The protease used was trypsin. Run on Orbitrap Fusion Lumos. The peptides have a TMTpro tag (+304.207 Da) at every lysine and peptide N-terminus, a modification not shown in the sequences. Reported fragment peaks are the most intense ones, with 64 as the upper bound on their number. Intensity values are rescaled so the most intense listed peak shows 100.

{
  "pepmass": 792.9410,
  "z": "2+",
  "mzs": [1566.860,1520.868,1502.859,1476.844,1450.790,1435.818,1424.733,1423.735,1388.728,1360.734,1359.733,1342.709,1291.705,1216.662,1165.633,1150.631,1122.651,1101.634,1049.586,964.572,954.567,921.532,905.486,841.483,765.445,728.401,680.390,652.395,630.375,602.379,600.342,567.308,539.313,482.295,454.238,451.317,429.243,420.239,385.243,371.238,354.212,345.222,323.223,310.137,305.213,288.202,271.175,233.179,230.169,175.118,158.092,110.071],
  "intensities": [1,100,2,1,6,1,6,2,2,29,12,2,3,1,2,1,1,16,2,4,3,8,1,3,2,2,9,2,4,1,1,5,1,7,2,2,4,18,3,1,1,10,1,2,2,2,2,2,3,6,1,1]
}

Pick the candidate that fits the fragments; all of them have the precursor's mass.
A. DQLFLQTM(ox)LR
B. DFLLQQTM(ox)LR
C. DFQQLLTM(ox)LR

Final answer: B, DFLLQQTM(ox)LR. b and y ions with a match: 7 for A, 10 for B and 7 for C.

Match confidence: confident
What each peak is: y1-17 (158.092), y1 (175.118), y2-17 (271.175), y2 (288.202), cleaved tag (305.213), y3-64 (371.238), b1 (420.239), a2 (539.313), b2 (567.308), y5-64 (600.342), a3 (652.395), b3 (680.390), y6-64 (728.401), y7-64 (841.483), y7 (905.486), b5 (921.532), y8-64 (954.567), b6 (1049.586), y9-64 (1101.634), b7 (1150.631), y9 (1165.633)